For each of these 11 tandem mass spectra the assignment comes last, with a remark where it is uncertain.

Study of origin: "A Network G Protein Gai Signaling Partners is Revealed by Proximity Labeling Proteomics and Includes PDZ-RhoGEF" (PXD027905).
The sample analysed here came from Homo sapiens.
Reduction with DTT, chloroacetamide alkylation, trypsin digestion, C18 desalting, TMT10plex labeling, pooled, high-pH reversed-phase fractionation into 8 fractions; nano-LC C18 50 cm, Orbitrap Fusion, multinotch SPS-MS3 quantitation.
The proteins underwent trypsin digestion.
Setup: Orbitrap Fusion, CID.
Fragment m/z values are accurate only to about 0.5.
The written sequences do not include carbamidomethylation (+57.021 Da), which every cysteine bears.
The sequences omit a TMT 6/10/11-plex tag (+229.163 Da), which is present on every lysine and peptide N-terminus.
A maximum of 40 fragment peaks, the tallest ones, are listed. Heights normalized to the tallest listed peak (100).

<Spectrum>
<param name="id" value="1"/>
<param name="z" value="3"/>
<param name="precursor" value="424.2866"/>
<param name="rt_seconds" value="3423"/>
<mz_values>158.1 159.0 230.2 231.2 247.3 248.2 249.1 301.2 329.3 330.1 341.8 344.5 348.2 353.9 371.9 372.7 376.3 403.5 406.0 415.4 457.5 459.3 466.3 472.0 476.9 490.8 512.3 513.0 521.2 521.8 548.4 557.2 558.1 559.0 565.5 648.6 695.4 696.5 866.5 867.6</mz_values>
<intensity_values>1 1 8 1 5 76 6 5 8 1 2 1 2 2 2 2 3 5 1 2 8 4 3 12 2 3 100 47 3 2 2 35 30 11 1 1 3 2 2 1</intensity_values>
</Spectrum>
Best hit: not identified
Neutral mass: 1269.838 Da

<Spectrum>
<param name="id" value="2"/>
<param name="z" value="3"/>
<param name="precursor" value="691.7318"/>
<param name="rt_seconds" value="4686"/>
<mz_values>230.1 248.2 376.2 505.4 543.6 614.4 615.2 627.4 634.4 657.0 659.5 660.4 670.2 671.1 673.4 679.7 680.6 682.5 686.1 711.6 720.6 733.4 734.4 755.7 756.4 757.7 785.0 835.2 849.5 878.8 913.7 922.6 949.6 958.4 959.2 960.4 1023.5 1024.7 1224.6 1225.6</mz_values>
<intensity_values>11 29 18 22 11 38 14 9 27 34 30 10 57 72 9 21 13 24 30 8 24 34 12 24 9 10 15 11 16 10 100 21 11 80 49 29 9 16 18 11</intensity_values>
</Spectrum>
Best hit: no peptide assigned
Neutral mass: 2072.174 Da

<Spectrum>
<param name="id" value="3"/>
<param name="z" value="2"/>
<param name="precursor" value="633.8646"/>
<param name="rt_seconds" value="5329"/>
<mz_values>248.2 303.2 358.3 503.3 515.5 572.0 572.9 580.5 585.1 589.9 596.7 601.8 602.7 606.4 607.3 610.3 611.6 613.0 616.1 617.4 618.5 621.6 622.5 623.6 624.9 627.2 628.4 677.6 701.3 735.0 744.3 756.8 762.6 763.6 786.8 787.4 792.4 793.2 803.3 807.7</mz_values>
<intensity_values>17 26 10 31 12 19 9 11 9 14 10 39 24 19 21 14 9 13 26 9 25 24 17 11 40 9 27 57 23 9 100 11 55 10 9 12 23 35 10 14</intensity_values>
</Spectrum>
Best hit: no peptide assigned
Neutral mass: 1265.715 Da

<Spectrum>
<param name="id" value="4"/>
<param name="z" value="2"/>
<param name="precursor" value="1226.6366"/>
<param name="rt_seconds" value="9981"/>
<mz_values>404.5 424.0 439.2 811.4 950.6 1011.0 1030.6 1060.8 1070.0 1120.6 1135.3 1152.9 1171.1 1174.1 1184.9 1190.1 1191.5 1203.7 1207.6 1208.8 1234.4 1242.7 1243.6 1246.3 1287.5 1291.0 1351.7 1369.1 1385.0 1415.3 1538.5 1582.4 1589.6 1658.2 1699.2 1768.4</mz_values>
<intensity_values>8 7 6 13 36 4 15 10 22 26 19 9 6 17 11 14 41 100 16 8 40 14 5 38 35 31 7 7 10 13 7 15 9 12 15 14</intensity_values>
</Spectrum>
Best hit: not identified
Neutral mass: 2451.259 Da

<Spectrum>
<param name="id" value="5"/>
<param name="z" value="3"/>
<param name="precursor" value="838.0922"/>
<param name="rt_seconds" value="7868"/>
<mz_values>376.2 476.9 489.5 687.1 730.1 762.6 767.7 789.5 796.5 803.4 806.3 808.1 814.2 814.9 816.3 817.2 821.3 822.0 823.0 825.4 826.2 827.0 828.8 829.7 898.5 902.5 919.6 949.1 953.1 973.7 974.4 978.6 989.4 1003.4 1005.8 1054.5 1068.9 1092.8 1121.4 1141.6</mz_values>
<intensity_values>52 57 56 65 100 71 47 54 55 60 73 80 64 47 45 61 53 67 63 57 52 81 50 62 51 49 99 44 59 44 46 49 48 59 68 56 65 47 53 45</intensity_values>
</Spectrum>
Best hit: TFYVQADSPEDMHSWIK (prob. 55%)
Neutral mass: 2511.255 Da
Ion assignments: 376.2 -> y1+ | 489.5 -> y2+ | 730.1 -> y10++ | 762.6 -> y4+ | 919.6 -> b14++ | 1054.5 -> b7+ | 1141.6 -> b8+

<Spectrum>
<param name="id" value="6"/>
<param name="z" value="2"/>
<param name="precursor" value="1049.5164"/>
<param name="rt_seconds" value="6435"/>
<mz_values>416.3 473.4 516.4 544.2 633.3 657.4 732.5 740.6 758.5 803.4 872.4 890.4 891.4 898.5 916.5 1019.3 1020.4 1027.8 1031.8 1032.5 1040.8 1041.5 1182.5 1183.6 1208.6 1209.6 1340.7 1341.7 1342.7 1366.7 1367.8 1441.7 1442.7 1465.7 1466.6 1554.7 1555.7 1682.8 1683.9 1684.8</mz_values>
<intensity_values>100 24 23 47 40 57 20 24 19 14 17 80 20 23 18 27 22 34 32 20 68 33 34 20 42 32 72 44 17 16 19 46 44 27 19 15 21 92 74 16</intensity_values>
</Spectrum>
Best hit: unidentified
Neutral mass: 2097.018 Da

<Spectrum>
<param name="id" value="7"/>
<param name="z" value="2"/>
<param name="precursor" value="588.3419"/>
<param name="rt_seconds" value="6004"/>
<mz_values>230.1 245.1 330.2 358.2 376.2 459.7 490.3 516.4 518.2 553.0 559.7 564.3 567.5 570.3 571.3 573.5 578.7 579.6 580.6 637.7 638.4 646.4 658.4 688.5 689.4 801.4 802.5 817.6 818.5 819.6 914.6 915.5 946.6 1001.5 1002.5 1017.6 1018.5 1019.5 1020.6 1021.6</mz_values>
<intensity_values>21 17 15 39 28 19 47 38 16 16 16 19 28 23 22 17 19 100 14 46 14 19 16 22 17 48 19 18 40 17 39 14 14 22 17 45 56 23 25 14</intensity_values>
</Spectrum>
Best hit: QCLGLLSR (prob. 85%)
Formula: C47[13C]4H91N14[15N]O14S
Matched intensity: 46%
Backbone bonds with an ion: 6 of 7
Neutral mass: 1174.669 Da
Ion assignments: 245.1 -> y2-NH3+ or y4++ | 330.2 -> a1+ | 358.2 -> b1+ | 490.3 -> a2+ | 518.2 -> b2+ | 579.6 -> precursor-H2O++ | 658.4 -> y6+ | 688.5 -> b4+ | 801.4 -> b5+ | 802.5 -> b5+ iso1 | 818.5 -> y7+ | 819.6 -> y7+ iso1 | 914.6 -> b6+ | 915.5 -> b6+ iso1 | 1001.5 -> b7+ | 1002.5 -> b7+ iso1

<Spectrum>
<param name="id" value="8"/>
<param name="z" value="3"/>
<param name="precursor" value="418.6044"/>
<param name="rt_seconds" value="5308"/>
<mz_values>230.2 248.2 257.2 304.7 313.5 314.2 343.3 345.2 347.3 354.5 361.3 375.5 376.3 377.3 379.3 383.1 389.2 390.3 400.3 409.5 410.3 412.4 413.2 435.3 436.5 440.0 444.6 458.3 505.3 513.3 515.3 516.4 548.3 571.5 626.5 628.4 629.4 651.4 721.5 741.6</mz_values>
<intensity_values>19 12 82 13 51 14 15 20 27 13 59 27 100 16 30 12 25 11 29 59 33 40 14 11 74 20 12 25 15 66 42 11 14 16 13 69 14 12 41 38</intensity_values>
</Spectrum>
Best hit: LGDLLHK (prob. 80%); alternatively ADVILHK (prob. 5%)
The fragments do not clearly separate these candidates.
Neutral mass: 1252.791 Da
Ion assignments under the best match: 257.2 -> y2++ | 343.3 -> b1+ | 376.3 -> y1+ | 377.3 -> y1+ iso1 | 400.3 -> b2+ | 440.0 -> b6++ | 513.3 -> y2+ | 515.3 -> b3+ | 516.4 -> b3+ iso1 | 626.5 -> y3+ | 628.4 -> b4+ | 629.4 -> b4+ iso1 | 741.6 -> b5+

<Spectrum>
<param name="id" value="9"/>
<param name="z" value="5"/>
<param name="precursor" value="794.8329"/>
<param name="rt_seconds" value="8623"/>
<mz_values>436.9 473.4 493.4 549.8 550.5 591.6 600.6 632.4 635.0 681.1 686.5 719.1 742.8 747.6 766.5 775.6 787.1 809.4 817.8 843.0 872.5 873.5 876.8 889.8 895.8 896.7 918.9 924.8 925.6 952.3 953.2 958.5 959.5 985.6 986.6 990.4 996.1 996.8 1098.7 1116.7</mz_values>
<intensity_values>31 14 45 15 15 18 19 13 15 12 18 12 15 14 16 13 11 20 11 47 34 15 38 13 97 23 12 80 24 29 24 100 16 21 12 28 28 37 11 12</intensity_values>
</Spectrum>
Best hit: no reliable match
Neutral mass: 3969.128 Da

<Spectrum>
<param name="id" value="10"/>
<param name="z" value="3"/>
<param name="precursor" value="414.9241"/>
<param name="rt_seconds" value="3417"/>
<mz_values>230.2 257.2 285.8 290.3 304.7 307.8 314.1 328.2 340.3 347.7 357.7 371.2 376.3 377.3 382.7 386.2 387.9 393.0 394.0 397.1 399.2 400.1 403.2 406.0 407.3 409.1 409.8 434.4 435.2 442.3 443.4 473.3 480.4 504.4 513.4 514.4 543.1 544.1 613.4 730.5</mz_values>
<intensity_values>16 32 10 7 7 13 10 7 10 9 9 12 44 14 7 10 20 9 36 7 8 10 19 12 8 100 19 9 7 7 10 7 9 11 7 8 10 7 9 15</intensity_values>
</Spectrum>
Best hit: LTAGTGHK (prob. 45%)
Neutral mass: 1241.750 Da
Ion assignments: 257.2 -> y2++ | 285.8 -> y3++ | 376.3 -> y1+ | 377.3 -> y1+ iso1 | 400.1 -> y6++ | 409.1 -> precursor-H2O+++ | 434.4 -> b7++ | 513.4 -> y2+ | 730.5 -> b6+

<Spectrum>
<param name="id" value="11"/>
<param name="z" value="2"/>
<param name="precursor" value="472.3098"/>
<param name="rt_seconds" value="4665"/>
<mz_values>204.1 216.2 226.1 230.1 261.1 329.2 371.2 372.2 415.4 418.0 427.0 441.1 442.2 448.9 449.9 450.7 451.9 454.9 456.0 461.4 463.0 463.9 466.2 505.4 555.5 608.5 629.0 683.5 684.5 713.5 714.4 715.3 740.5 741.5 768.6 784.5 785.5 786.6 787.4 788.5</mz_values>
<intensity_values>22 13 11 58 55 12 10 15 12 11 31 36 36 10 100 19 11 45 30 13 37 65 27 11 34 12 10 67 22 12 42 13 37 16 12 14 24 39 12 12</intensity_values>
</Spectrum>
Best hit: not identified
Neutral mass: 942.605 Da